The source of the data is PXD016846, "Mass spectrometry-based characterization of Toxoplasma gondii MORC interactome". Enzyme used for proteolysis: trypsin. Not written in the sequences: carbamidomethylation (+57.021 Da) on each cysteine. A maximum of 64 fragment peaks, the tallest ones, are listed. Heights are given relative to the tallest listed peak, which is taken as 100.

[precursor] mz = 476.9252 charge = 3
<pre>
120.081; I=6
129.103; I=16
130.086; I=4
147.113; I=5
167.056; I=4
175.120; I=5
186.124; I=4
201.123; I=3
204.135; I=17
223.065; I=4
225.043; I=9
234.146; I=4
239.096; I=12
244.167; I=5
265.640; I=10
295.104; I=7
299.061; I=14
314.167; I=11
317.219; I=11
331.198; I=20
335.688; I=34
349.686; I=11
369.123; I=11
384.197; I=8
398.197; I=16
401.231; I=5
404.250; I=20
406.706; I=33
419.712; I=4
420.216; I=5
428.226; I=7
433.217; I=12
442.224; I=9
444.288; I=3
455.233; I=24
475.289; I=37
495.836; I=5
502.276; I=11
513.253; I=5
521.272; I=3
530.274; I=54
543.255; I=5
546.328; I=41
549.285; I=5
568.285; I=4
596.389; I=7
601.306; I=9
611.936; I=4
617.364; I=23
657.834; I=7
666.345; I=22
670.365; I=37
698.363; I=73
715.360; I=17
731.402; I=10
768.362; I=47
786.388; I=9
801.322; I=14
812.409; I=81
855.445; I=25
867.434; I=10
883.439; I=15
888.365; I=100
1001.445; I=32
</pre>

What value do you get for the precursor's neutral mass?
Result 1427.754 Da; calc: (m/z − 1.00728) × 3.

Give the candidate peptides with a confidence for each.
PFREPANAAASLGK
Posterior probability: 99%

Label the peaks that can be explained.
147.113 y1
204.135 y2
317.219 y3
404.250 y4
475.289 y5
546.328 y6
617.364 y7
731.402 y8
401.231 b3
530.274 b4
265.640 b4^2
314.167 b5^2
698.363 b6
349.686 b6^2
812.409 b7
406.706 b7^2
883.439 b8
442.224 b8^2
129.103 y1-18
130.086 y1-17
186.124 y2-18
398.197 b7-17^2
433.217 b8-18^2
502.276 a4
670.365 a6
855.445 a8
201.123 int(SL)
120.081 immonium F